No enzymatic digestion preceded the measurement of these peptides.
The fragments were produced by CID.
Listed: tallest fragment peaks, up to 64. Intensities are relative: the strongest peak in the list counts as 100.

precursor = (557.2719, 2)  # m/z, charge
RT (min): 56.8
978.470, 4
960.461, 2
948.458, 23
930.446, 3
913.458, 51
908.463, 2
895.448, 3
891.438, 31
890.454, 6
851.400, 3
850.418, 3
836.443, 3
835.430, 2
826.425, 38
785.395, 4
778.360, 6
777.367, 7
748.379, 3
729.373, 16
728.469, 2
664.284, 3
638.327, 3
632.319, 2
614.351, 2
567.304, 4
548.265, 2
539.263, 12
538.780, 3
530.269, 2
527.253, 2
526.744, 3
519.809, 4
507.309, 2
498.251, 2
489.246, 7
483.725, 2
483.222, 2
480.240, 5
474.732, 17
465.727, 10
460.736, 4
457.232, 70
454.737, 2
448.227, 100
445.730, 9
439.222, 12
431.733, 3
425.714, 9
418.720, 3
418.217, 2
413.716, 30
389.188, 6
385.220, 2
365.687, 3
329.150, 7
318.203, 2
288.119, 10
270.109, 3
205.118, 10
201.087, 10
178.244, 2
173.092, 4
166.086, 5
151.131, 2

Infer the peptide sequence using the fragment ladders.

Precursor m/z 557.2719, charge 2+, neutral mass 1112.529 Da.

y series, read from the C-terminus, starting from water plus a proton (19.018):
y1 166.086: +147.068 = F
y2 329.150: +163.064 = Y
y4 632.319: +303.169 = a gap that could be F + R
y5 729.373: +97.054 = P
y6 826.425: +97.052 = P
y7 913.458: +87.033 = S
From the final y ion to the full peptide (MH+): 200.08 = a gap that could be A + E, or C + P

b fragments, read from the N-terminus, starting with one proton (1.007):
b2 201.087: +200.080 = a gap that could be A + E, or C + P
b3 288.119: +87.032 = S
b? 638.327: +350.208 = an unassigned stretch
b? 785.395: +147.068 = F
b? 948.458: +163.063 = Y
Spacing between the final b ion and MH+ minus water: 147.07 = F

The complement of y 632.319 lies 156.10 from b 638.327: R

Reading, N- to C-terminus: [200.080 Da]SPPRFYF (unresolved stretches are given as masses).

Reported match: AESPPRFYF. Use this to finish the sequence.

200.080: AE, 200.080 by calculation
Its calculated mass is 1112.529 Da, and the precursor gives 1112.529.

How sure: 0.99
Marked peaks:
m/z 166.086: y1
m/z 173.092: a2
m/z 201.087: b2
m/z 270.109: b3-H2O
m/z 288.119: b3
m/z 329.150: y2
m/z 413.716: y6++
m/z 448.227: y7-H2O++
m/z 457.232: y7++
m/z 465.727: b8-H2O++
m/z 474.732: b8++
m/z 548.265: parent-H2O++
m/z 632.319: y4
m/z 638.327: b6
m/z 729.373: y5
m/z 785.395: b7
m/z 826.425: y6
m/z 895.448: y7-H2O
m/z 913.458: y7
m/z 930.446: b8-H2O
m/z 948.458: b8